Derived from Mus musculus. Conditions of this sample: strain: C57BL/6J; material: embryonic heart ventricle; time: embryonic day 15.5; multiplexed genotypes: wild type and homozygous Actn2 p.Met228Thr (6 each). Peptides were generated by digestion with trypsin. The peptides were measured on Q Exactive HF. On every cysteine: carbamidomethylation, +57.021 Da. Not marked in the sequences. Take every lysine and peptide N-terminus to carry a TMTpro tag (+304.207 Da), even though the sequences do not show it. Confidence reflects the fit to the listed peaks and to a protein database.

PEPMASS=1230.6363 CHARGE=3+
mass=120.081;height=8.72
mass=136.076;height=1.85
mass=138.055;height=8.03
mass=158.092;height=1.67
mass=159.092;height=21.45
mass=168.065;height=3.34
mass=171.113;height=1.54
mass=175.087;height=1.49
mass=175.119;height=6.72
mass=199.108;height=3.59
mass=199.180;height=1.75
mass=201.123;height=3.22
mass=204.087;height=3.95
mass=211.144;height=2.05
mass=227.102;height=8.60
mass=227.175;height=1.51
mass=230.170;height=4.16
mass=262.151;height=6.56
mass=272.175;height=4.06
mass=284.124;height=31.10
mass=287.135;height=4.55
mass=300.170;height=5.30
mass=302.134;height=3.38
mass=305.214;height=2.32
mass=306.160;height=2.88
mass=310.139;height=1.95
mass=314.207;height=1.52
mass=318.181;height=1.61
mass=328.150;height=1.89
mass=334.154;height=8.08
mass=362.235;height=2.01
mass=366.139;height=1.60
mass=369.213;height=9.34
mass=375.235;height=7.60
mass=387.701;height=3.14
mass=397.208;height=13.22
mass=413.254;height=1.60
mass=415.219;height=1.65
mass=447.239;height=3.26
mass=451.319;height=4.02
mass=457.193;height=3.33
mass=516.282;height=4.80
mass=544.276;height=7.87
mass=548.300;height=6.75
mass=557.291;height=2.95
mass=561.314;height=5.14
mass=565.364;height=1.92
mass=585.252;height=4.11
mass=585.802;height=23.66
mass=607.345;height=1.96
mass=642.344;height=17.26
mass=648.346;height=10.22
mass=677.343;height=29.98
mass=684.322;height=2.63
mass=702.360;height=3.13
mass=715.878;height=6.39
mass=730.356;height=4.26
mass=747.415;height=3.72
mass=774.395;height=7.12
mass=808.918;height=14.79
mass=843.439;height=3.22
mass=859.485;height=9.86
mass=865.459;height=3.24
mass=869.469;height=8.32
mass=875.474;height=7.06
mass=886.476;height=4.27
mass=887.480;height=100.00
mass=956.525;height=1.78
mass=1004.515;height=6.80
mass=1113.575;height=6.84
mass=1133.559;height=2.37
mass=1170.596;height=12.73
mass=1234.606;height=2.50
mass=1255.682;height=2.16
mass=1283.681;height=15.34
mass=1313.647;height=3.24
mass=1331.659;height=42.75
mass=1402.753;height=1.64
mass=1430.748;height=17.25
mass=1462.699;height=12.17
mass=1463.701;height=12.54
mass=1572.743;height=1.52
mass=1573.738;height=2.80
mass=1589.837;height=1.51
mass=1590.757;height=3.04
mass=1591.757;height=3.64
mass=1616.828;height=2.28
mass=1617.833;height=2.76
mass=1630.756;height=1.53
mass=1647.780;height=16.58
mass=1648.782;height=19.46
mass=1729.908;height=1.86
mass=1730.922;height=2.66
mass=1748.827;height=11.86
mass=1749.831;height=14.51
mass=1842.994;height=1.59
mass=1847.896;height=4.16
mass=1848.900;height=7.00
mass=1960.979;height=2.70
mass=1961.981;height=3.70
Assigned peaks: y1 +R 175.12, y2 +S 262.15, y3 +L 375.24, y4 +W 561.31, y5 +S 648.35, y6 +V 747.42, y7 +Q 875.47, y8 +E 1004.52, y9 +E 1133.56, y10 +T 1234.61, y11 +P 1331.66, y12 +M 1462.70, y13 +Q 1590.76, y14 +G 1647.78, y15 +T 1748.83, y16 +V 1847.90, y17 +L 1960.98, b1 +G 362.24, b3 +GE 548.30, b4 +E 677.34, b5 +P 774.40, b6 +L 887.48, b8 +PE 1113.58, b9 +G 1170.60, b10 +L 1283.68, b11 +F 1430.75, b12 +W 1616.83, b13 +L 1729.91, b14 +L 1842.99, y1-NH3 158.09, y11-H2O 1313.65, y13-H2O 1572.74, y13-NH3 1573.74, y14-NH3 1630.76, b6-H2O 869.47, a6 859.49, a10 1255.68, a11 1402.75, internal GL 171.11, internal PT 199.11, internal LL-CO 199.18, internal VT 201.12, internal PL 211.14, internal EP 227.10, internal LL 227.18, internal WL-CO 272.18, internal PEG 284.12, internal TGQ 287.14, internal WL 300.17, internal FW-CO 306.16, internal PTE-H2O 310.14, internal LVT 314.21, internal GLF 318.18, internal PTE 328.15, internal FW 334.15, internal LPEG 397.21, internal WLL 413.25, internal LFW 447.24, internal PTEE 457.19, internal PEGLF 544.28, internal PTEEQ 585.25, internal PLPEGL 607.35, internal PTEEQV 684.32, internal PEGLFW 730.36, imm F 120.08, imm W 159.09, cleaved tag 305.21, y12 M+1 1463.70, y13 M+1 1591.76, b12 M+1 1617.83, y14 M+1 1648.78, b13 M+1 1730.92, y15 M+1 1749.83, y16 M+1 1848.90, y17 M+1 1961.98
Best candidate: GGEEPLPEGLFWLLVTGQMPTEEQVSWLSR - almost certain
Molecular formula: C162[13C]7H258N38[15N]2O50S
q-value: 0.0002
Protein: Citrate synthase, mitochondrial (Cs, Q9CZU6)
Taxon: Mus musculus
Measured neutral mass: 3688.887 Da
Residues whose order the peaks leave open: G2-E3, P7-E8